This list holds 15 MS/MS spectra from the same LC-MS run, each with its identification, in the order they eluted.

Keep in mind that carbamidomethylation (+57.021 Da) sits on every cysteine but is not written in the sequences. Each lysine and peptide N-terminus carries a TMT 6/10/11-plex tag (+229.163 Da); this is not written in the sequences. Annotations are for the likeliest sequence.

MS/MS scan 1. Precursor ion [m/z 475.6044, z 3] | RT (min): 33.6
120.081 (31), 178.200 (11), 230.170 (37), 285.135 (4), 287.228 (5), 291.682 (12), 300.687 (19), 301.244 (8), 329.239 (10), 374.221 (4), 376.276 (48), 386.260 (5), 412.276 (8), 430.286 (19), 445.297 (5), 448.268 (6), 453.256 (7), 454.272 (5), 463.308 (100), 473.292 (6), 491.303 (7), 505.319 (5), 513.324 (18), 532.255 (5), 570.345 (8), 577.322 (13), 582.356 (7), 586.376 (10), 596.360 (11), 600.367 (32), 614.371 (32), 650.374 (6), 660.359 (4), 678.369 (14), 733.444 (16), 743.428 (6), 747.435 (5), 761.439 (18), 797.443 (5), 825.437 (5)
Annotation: y1 (376.276), y2 (463.308), y3 (600.367), y3(2+) (300.687), y4 (747.435), y4(2+) (374.221), b1 (329.239), b2 (430.286), b3 (577.322), b4 (678.369), b5 (825.437), y2-H2O (445.297), y3-H2O (582.356), y3-H2O(2+) (291.682), b2-H2O (412.276), b3-CH4SO (513.324), b4-CH4SO (614.371), b4-H2O (660.359), b5-CH4SO (761.439), a1 (301.244), a4 (650.374), a5 (797.443), parent-CH4SO(3+) (454.272), internal FH (285.135), imm(F) (120.081), cleaved tag (230.170)
Sequence: VTM(+15.99)TFHSK, probability 0.99
Source protein: Cysteine dioxygenase type 1 (Cdo1, P60334)
Species: Mus musculus

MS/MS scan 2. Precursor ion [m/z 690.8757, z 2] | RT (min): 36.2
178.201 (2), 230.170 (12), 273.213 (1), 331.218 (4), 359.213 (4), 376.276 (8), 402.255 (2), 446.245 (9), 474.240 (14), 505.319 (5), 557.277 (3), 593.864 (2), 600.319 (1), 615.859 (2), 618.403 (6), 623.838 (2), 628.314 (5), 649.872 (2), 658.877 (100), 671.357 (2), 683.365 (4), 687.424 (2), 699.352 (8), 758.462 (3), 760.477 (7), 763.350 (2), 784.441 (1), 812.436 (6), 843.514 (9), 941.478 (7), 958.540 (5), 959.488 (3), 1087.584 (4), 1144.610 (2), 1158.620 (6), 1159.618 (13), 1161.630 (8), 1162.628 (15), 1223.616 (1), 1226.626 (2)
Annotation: y1 (376.276), y2 (505.319), y3 (618.403), y5 (760.477), b1 (359.213), b2 (474.240), b5 (763.350), y6-CH4SO (843.514), y7-CH4SO (958.540), b3-CH4SO (557.277), b4-CH4SO (628.314), b5-CH4SO (699.352), b6-CH4SO (812.436), b7-CH4SO (941.478), a1 (331.218), a2 (446.245), parent-CH4SO(2+) (658.877), cleaved tag (230.170)
Sequence: EDM(+15.99)AALEK, probability 0.99

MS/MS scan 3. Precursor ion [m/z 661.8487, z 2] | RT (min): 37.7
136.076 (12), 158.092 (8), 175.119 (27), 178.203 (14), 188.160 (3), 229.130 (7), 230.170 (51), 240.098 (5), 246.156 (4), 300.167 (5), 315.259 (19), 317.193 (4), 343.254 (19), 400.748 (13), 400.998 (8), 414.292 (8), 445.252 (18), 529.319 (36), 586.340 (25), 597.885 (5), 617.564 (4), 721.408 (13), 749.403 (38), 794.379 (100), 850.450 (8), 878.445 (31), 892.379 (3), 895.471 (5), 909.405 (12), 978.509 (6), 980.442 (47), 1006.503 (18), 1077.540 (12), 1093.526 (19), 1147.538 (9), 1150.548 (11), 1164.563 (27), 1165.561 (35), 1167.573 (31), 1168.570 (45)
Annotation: y1 (175.119), y2 (246.156), y3 (317.193), y4 (445.252), y7 (794.379), y8 (909.405), y9 (980.442), b1 (343.254), b2 (414.292), b3 (529.319), b4 (586.340), b5 (749.403), b6 (878.445), b7 (1006.503), b8 (1077.540), y1-NH3 (158.092), y2-NH3 (229.130), y3-NH3 (300.167), y8-NH3 (892.379), a1 (315.259), a5 (721.408), a6 (850.450), a7 (978.509), imm(Y) (136.076), cleaved tag (230.170)
Sequence: IADGYEQAAR, probability 0.99
Source protein: T-complex protein 1 subunit epsilon (Cct5, P80316)
Species: Mus musculus

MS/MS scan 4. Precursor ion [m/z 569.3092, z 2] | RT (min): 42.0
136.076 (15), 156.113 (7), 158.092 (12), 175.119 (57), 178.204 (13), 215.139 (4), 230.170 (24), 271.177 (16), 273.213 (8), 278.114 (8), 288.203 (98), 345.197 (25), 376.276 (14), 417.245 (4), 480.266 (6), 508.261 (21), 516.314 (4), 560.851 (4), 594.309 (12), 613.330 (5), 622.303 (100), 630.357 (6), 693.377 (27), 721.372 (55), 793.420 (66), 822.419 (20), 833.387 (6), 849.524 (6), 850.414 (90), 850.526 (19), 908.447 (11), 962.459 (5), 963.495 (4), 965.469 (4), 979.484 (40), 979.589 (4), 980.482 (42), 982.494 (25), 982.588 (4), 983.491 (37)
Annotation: y1 (175.119), y2 (288.203), y3 (417.245), y4 (516.314), y5 (630.357), y6 (793.420), b1 (345.197), b2 (508.261), b3 (622.303), b4 (721.372), b5 (850.414), b6 (963.495), y1-NH3 (158.092), y2-NH3 (271.177), y5-NH3 (613.330), b5-NH3 (833.387), a2 (480.266), a3 (594.309), a4 (693.377), a5 (822.419), internal YN (278.114), imm(Y) (136.076), cleaved tag (230.170)
Sequence: DYNVEIR, probability 0.99
Source protein: Bis(5'-nucleosyl)-tetraphosphatase [asymmetrical] (Nudt2, P56380)
Species: Mus musculus

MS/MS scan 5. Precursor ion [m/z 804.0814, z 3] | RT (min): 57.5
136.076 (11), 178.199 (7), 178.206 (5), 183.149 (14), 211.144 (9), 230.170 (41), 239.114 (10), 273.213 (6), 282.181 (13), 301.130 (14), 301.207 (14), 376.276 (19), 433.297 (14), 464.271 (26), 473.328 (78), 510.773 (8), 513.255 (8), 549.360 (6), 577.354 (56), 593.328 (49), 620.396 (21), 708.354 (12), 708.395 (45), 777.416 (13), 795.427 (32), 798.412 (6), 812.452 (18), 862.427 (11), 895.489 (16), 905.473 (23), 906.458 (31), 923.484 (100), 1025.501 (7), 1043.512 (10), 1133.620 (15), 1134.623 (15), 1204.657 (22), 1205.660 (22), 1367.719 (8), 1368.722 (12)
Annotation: y1 (376.276), y2 (433.297), y3 (593.328), y4 (708.354), y6 (906.458), y7 (1043.512), b1 (301.207), b2 (464.271), b3 (577.354), b4 (708.395), b5 (795.427), b6 (923.484), b8 (1133.620), b9 (1204.657), b10 (1367.719), y7-H2O (1025.501), y7-H2O(2+) (513.255), b5-H2O (777.416), b6-H2O (905.473), a1 (273.213), a3 (549.360), a6 (895.489), parent-NH3(3+) (798.412), internal PL-CO (183.149), internal PL (211.144), internal HT (239.114), internal PLA (282.181), internal YH (301.130), imm(Y) (136.076), cleaved tag (230.170), b8 13C (1134.623), b9 13C (1205.660), b10 13C (1368.722)
Sequence: AYLMSQPLAYHTPDCGK, probability 0.99
Source protein: Betaine--homocysteine S-methyltransferase 1 (Bhmt, O35490)
Species: Mus musculus

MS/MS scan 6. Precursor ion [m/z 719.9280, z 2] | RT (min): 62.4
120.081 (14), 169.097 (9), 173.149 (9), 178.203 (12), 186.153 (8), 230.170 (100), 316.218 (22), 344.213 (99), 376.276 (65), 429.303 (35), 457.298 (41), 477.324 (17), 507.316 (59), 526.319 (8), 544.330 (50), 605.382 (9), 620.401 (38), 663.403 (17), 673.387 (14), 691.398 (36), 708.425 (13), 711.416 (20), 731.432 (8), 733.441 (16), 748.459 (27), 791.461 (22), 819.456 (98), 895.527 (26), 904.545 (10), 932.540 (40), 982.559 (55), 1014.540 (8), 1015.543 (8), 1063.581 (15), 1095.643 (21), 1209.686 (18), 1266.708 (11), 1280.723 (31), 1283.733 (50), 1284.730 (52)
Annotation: y1 (376.276), y2 (507.316), y3 (620.401), y4 (748.459), y5 (895.527), y6 (982.559), y7 (1095.643), b1 (344.213), b2 (457.298), b3 (544.330), b4 (691.398), b5 (819.456), b6 (932.540), b7 (1063.581), y4-NH3 (731.432), b3-H2O (526.319), b4-H2O (673.387), a1 (316.218), a2 (429.303), a4 (663.403), a5 (791.461), a6 (904.545), parent-NH3(2+) (711.416), imm(F) (120.081), cleaved tag (230.170)
Sequence: NISFQIMK, probability 0.99
Source protein: Sulfotransferase 2A8 (Sult2a8, Q8BGL3)
Species: Mus musculus

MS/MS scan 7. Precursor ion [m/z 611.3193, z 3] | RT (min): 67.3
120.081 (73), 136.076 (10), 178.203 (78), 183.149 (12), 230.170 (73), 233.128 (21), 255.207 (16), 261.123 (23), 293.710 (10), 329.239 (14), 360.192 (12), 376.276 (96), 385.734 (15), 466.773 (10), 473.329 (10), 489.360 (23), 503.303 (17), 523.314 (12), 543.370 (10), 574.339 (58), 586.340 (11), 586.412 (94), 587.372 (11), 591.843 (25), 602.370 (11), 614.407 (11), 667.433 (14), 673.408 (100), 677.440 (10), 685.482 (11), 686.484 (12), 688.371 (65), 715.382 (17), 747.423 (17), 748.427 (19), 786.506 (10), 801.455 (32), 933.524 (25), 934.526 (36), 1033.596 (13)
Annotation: b1 (329.239), b3 (586.340), b4 (715.382), cleaved tag (230.170)
Sequence: VQEEAQCLVEELR, probability 0.90
Looks chimeric with: SSVAVPYVIVPLK (3+, m/z 610.72): y1 (376.276), y2 (489.360), b3 (503.303), b4 (574.339), y3 (586.412), b5 (673.408), y4 (685.482), b7 (933.524)

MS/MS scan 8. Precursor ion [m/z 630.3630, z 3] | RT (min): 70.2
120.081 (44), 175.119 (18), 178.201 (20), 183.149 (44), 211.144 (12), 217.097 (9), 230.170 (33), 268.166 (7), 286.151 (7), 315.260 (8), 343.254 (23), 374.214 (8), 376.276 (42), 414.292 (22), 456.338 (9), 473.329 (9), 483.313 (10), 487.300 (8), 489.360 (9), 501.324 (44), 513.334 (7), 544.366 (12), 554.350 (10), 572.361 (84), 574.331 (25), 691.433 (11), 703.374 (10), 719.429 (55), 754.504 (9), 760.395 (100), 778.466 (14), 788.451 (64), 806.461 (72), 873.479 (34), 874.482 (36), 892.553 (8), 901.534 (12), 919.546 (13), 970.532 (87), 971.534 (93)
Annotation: y1 (175.119), y3 (374.214), y4 (487.300), y5 (574.331), y6 (703.374), y7 (760.395), y8 (873.479), y9 (970.532), b1 (343.254), b2 (414.292), b3 (501.324), b4 (572.361), b5 (719.429), b6 (806.461), b7 (919.546), y2-NH3 (286.151), b3-H2O (483.313), b4-H2O (554.350), b6-H2O (788.451), b7-H2O (901.534), a1 (315.260), a3 (473.329), a4 (544.366), a5 (691.433), a6 (778.466), internal LP-CO (183.149), internal LP (211.144), internal PIG (268.166), imm(F) (120.081), cleaved tag (230.170), y8 13C (874.482), y9 13C (971.534)
Sequence: LASAFSLPIGESLAQR, probability 0.99
Source protein: Small ribosomal subunit protein mS39 (Ptcd3, Q14C51)
Species: Mus musculus

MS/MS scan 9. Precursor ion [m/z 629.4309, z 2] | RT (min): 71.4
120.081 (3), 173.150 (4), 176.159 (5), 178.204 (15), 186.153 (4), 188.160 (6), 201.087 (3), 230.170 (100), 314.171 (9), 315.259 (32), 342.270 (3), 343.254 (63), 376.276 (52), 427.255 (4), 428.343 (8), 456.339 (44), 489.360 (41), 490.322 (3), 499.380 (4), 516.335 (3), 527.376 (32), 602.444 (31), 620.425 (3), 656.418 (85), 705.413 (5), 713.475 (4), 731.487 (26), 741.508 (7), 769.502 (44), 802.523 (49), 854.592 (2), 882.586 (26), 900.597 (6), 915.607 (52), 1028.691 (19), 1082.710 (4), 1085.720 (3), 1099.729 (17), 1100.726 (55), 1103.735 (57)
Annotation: y1 (376.276), y2 (489.360), y3 (602.444), y4 (731.487), y5 (802.523), y6 (915.607), b1 (343.254), b2 (456.339), b3 (527.376), b4 (656.418), b5 (769.502), b6 (882.586), y4-H2O (713.475), a1 (315.259), a2 (428.343), a3 (499.380), a5 (741.508), a6 (854.592), parent-H2O(2+) (620.425), internal AE (201.087), internal LAE (314.171), internal LAEI (427.255), cleaved tag (230.170)
Sequence: LLAEILK, probability 0.98

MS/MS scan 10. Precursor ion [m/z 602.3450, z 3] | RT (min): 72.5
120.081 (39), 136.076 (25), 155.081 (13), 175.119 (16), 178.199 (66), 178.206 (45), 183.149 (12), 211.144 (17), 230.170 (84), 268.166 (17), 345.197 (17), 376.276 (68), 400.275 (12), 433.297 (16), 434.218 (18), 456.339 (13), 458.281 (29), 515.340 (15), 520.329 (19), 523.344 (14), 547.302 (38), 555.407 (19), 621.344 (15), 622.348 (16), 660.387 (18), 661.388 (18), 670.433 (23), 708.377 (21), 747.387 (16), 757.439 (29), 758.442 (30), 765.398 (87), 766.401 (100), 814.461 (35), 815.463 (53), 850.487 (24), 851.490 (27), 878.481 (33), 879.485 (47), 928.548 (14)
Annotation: y1 (175.119), y3 (434.218), y4 (547.302), y5 (660.387), y6 (757.439), y7 (814.461), b1 (345.197), b2 (458.281), b3 (621.344), b4 (708.377), b5 (765.398), b6 (878.481), b5-H2O (747.387), a6 (850.487), internal IGP (268.166), imm(Y) (136.076), cleaved tag (230.170)
Sequence: DLYSGLIGPLIVCR, probability 0.99
Source protein: Ceruloplasmin (Cp, Q61147)
Species: Mus musculus

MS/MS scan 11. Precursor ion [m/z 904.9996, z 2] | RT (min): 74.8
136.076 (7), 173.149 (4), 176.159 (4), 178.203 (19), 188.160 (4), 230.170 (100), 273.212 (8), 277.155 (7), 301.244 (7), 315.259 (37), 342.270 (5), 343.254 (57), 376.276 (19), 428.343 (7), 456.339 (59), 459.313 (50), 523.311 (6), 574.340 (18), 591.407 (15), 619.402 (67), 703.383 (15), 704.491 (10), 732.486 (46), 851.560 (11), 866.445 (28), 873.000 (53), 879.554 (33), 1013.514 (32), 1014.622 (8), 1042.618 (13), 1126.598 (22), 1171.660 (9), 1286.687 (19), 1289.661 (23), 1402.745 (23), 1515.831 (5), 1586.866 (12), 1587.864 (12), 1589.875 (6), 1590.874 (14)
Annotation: y1 (376.276), y2 (523.311), b1 (343.254), b2 (456.339), b3 (619.402), b4 (732.486), b5 (879.554), b6 (1042.618), b7 (1171.660), b8 (1286.687), y2-CH4SO (459.313), y3-CH4SO (574.340), y4-CH4SO (703.383), y5-CH4SO (866.445), y6-CH4SO (1013.514), y7-CH4SO (1126.598), y8-CH4SO (1289.661), y9-CH4SO (1402.745), a1 (315.259), a2 (428.343), a3 (591.407), a4 (704.491), a5 (851.560), a6 (1014.622), parent-CH4SO(2+) (873.000), internal LY (277.155), imm(Y) (136.076), cleaved tag (230.170)
Sequence: ILYLFYEDM(+15.99)K, probability 0.99

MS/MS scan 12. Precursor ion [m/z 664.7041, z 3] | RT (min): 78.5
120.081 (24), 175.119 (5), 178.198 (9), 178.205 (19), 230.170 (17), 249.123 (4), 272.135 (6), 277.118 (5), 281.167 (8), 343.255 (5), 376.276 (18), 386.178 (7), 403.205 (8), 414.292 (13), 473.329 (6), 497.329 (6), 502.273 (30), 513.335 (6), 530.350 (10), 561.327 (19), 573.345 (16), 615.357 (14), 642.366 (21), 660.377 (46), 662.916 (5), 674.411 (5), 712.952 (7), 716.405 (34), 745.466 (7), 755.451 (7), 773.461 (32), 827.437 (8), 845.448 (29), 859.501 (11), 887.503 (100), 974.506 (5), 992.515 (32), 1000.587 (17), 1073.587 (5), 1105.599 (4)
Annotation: y1 (175.119), y3 (403.205), y4 (502.273), y5 (615.357), y6 (716.405), y7 (845.448), y8 (992.515), y9 (1105.599), b1 (343.255), b3 (573.345), b4 (660.377), b5 (773.461), b6 (887.503), b7 (1000.587), y2-NH3 (272.135), y3-NH3 (386.178), y7-H2O (827.437), y8-H2O (974.506), b4-H2O (642.366), b5-H2O (755.451), a5 (745.466), internal FE-CO (249.123), internal FE (277.118), imm(F) (120.081), cleaved tag (230.170)
Sequence: LTESLNIFETIVNNR, probability 0.99
Source protein: Guanine nucleotide-binding protein subunit alpha-13 (Gna13, P27601)
Species: Mus musculus

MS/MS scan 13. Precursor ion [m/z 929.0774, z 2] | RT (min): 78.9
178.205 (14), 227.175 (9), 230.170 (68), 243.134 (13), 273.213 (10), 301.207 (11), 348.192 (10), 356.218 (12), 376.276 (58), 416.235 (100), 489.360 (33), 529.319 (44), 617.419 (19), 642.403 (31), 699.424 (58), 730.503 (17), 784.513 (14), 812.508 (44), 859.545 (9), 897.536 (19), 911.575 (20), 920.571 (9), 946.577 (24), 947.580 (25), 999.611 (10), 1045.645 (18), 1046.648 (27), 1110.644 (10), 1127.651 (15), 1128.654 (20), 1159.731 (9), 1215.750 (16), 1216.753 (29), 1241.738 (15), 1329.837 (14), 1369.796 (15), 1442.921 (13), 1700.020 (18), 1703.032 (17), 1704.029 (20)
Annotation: y1 (376.276), y2 (489.360), y3 (617.419), y4 (730.503), y5 (859.545), y6 (946.577), y7 (1045.645), y9 (1215.750), b1 (301.207), b2 (416.235), b3 (529.319), b4 (642.403), b5 (699.424), b6 (812.508), b7 (911.575), b9 (1127.651), a1 (273.213), a6 (784.513), parent-NH3(2+) (920.571), internal LL (227.175), internal EL (243.134), cleaved tag (230.170), y6 13C (947.580), b9 13C (1128.654)
Sequence: ADLLGIVSELQLK, probability 0.99
Source protein: Optineurin (Optn, Q8K3K8)
Species: Mus musculus

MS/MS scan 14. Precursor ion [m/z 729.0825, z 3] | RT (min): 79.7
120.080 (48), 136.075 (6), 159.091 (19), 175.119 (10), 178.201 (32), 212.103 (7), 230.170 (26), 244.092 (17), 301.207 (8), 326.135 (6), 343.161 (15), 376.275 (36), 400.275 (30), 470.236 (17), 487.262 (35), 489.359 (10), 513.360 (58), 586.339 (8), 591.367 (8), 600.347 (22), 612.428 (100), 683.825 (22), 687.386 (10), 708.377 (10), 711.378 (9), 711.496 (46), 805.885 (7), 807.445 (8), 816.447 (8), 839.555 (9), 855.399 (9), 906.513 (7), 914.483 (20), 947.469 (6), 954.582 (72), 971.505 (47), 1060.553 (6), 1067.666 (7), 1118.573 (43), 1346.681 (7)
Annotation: y1 (175.119), y4 (487.262), y5 (600.347), y7 (914.483), y8 (971.505), y9 (1118.573), y11 (1346.681), b1 (301.207), b2 (400.275), b3 (513.360), b4 (612.428), b5 (711.496), b6 (839.555), b7 (954.582), b8 (1067.666), y4-NH3 (470.236), y6-NH3 (711.378), internal PN (212.103), internal QD (244.092), internal VQD (343.161), imm(F) (120.080), imm(W) (159.091), cleaved tag (230.170)
Sequence: AVIVVQDIFGWQLPNTR, probability 0.99
Source protein: Carboxymethylenebutenolidase homolog (Cmbl, Q8R1G2)
Species: Mus musculus

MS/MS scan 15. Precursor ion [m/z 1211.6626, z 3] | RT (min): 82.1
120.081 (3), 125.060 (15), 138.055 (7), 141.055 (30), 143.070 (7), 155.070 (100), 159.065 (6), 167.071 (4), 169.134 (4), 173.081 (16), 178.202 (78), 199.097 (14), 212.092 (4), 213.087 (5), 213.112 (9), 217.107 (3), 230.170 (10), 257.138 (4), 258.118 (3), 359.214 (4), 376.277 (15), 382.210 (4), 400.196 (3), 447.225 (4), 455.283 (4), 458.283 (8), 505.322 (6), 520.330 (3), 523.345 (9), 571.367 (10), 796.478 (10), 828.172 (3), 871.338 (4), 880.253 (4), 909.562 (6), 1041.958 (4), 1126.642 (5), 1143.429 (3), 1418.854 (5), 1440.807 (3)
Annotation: y1 (376.277), y2 (523.345), y7 (1126.642), b1 (359.214), b2 (458.283), b3 (571.367), b5 (796.478), b6 (909.562), imm(F) (120.081), cleaved tag (230.170)
Sequence: EVLPQLVDAVTSAQTPDSLEAILDFLDFK, probability 0.90
Source protein: Microsomal triglyceride transfer protein large subunit (Mttp, O08601)
Species: Mus musculus

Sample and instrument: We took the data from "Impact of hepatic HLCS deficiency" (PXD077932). Species sampled: Mus musculus. Conditions of this sample: run type: fraction series; material: liver; genotype: Hlcs floxed; time: 24 h fasted; tmt mix: eGFP-injected control and iCre-injected Hlcs liver knockout; fraction: 12. Digestion was done with trypsin. Peptides were fragmented with HCD and the spectra were recorded on Orbitrap Fusion Lumos.